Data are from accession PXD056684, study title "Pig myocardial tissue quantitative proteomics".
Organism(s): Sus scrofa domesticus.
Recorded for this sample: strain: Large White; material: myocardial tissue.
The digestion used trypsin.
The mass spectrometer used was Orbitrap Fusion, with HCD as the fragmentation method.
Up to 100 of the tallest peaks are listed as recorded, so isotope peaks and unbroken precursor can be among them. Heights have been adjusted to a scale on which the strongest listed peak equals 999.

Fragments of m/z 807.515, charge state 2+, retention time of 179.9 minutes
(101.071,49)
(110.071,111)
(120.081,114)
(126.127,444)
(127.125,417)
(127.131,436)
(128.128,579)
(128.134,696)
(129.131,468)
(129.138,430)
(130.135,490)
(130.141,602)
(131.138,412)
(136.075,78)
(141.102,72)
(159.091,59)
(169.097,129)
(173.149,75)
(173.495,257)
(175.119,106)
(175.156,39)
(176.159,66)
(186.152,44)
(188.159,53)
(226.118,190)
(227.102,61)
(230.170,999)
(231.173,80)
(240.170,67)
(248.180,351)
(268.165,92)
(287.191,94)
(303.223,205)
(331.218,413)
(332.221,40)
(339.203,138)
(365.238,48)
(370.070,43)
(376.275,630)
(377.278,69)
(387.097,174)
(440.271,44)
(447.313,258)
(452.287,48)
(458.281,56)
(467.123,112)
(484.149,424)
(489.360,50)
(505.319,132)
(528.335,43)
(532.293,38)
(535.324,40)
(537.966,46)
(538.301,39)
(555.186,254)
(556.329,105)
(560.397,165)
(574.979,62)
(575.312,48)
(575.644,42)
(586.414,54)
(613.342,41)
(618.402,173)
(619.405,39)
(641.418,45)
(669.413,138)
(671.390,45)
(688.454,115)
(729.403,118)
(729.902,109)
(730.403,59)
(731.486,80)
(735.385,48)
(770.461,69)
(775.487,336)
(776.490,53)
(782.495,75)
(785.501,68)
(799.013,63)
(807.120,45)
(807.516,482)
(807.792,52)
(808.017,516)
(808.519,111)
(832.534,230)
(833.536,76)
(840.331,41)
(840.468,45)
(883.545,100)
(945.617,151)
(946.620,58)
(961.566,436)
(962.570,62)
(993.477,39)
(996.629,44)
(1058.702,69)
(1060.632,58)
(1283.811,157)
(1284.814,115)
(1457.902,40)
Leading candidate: [+229.1629]-TPQIITILEK[+229.1629]
Conf.: confident, 99%
Modified residues: a TMT 6/10/11-plex tag on the N-terminus and a TMT 6/10/11-plex tag on K10
Formula: C69[13C]8H134N14[15N]2O20
Monoisotopic mass: 1613.0169 Da
Explained intensity: 64%
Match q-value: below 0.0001
Measured neutral mass: 1613.015 Da
Peak assignments: 101.07 Imm-Q, 126.13 reporter ion, 127.13 reporter ion, 127.13 reporter ion, 128.13 reporter ion, 128.13 reporter ion, 129.13 reporter ion, 129.14 reporter ion, 130.14 reporter ion, 130.14 reporter ion, 131.14 reporter ion, 230.17 intact tag, 231.17 intact tag 13C, 303.22 a1, 331.22 b1, 332.22 b1 13C, 339.20 int(PQI), 376.28 y1, 377.28 y1 13C, 452.29 int(PQII), 505.32 y2, 528.34 a3, 556.33 b3, 618.40 y3, 619.41 y3 13C, 641.42 a4, 669.41 b4, 731.49 y4, 782.50 b5, 807.52 precursor++, 808.02 precursor++ 13C, 808.52 precursor++ 13C2, 832.53 y5, 833.54 y5 13C, 883.55 b6, 945.62 y6, 946.62 y6 13C, 996.63 b7, 1058.70 y7, 1283.81 y9, 1284.81 y9 13C